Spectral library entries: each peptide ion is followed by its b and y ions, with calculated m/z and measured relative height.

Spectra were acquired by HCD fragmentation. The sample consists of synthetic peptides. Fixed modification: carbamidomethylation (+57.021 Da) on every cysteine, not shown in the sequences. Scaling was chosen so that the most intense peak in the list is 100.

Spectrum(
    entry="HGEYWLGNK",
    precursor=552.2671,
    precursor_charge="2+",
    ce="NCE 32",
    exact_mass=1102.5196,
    peakList=[(147.113,59,"y1"),(195.088,86,"b2"),(216.134,2,"y4^2+"),(261.156,48,"y2"),(318.177,100,"y3"),(324.130,43,"b3"),(337.140,11,"b5^2+"),(393.682,5,"b6^2+"),(422.193,2,"b7^2+"),(431.261,44,"y4"),(487.194,54,"b4"),(617.341,20,"y5"),(673.273,97,"b5"),(780.404,21,"y6"),(786.357,57,"b6"),(843.378,40,"b7"),(909.446,23,"y7"),(957.421,18,"b8"),(966.468,94,"y8")]
)

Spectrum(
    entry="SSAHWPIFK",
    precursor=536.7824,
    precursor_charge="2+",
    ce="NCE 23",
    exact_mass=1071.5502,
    peakList=[(147.113,52,"y1"),(175.071,10,"b2"),(246.108,2,"b3"),(294.181,72,"y2"),(333.653,2,"b6^2+"),(383.167,73,"b4"),(390.195,2,"b7^2+"),(407.265,5,"y3"),(414.232,100,"y6^2+"),(449.750,82,"y7^2+"),(463.730,4,"b8^2+"),(493.266,34,"y8^2+"),(504.318,86,"y4"),(569.247,88,"b5"),(666.299,12,"b6"),(690.397,97,"y5"),(779.383,72,"b7"),(827.456,32,"y6"),(898.493,20,"y7"),(926.452,51,"b8")]
)

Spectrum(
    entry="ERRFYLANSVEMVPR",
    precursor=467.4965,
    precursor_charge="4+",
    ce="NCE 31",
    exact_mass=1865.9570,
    peakList=[(136.589,1,"y2^2+"),(175.119,22,"y1"),(272.172,36,"y2"),(316.165,6,"y5^2+"),(371.240,14,"y3"),(379.865,2,"b9^3+"),(433.238,6,"b6^2+"),(468.756,15,"b7^2+"),(502.281,43,"y4"),(525.778,57,"b8^2+"),(569.294,100,"b9^2+"),(618.828,16,"b10^2+"),(631.323,85,"y5"),(683.349,22,"b11^2+"),(748.869,4,"b12^2+")]
)

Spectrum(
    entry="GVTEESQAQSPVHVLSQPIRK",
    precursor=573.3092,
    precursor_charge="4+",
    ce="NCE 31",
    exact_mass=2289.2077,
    peakList=[(147.113,28,"y1"),(157.097,69,"b2"),(257.179,17,"y4^2+"),(258.145,30,"b3"),(303.214,10,"y2"),(387.187,8,"b4"),(416.298,7,"y3"),(454.273,8,"y12^3+"),(470.801,5,"y8^2+"),(513.351,79,"y4"),(539.330,47,"y9^2+"),(637.391,75,"y11^2+"),(641.409,12,"y5"),(680.907,100,"y12^2+"),(728.441,34,"y6"),(744.936,32,"y13^2+"),(780.454,88,"y14^2+"),(841.525,45,"y7"),(844.484,12,"y15^2+"),(888.000,36,"y16^2+"),(940.594,30,"y8"),(952.521,19,"y17^2+"),(1077.653,15,"y9")]
)

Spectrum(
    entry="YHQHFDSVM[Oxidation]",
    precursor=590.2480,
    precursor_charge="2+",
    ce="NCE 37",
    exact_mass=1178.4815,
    peakList=[(166.053,100,"y1"),(265.122,10,"y2"),(301.130,33,"b2"),(414.675,16,"b6^2+"),(429.188,22,"b3"),(458.191,11,"b7^2+"),(566.247,10,"b4"),(713.315,7,"b5"),(828.342,10,"b6"),(915.374,8,"b7")]
)

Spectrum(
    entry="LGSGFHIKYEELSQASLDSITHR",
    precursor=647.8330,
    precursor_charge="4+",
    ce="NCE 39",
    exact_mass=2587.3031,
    peakList=[(171.113,34,"b2"),(175.119,100,"y1"),(207.116,10,"y3^2+"),(258.145,42,"b3"),(307.174,7,"y5^2+"),(312.178,17,"y2"),(413.226,60,"y3"),(502.272,5,"b9^2+"),(526.310,21,"y4"),(554.282,6,"b15^3+"),(599.294,32,"b6"),(613.342,75,"y5"),(631.314,22,"b11^2+"),(664.352,6,"y12^2+"),(688.341,9,"b19^3+"),(712.378,25,"b7"),(728.369,96,"y6"),(731.372,13,"b13^2+"),(841.453,29,"y7"),(928.485,42,"y8"),(999.522,29,"y9"),(1214.612,7,"y11"),(1261.621,6,"b11")]
)